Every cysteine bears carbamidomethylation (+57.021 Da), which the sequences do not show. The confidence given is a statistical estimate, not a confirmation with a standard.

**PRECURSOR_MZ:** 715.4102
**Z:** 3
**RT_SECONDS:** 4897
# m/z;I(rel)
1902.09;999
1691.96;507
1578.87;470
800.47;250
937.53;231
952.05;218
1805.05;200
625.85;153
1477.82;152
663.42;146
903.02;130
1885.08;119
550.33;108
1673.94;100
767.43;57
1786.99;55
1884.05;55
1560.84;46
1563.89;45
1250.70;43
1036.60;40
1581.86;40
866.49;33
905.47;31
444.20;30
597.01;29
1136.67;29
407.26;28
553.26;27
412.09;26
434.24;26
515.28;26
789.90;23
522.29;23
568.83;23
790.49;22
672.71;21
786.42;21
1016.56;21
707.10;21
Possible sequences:
  IEPLITNIDVVHHLVLYR (prob. 99%)
Molecular formula: C100H162N26O26; Theoretical neutral mass: 2143.2154 Da; Error: -3.1 ppm; Explained intensity: 80%; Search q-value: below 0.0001; Observed mass: 2143.209 Da; Order taken from the database: I1-E2, N7-I8, D9-V10, V15-R18
Peak identities:
m/z 434.24: y3-NH3
m/z 550.33: y4
m/z 625.85: y10^2
m/z 663.42: y5
m/z 800.47: y6
m/z 903.02: y15^2
m/z 937.53: y7
m/z 1036.60: y8
m/z 1250.70: y10
m/z 1477.82: y12
m/z 1560.84: y13-H2O
m/z 1578.87: y13
m/z 1673.94: y14-H2O
m/z 1691.96: y14
m/z 1805.05: y15
m/z 1885.08: y16-NH3
m/z 1902.09: y16

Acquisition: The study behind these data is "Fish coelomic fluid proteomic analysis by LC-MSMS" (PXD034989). The digesting enzyme was trypsin. The mass spectrometer used for acquisition was timsTOF Pro.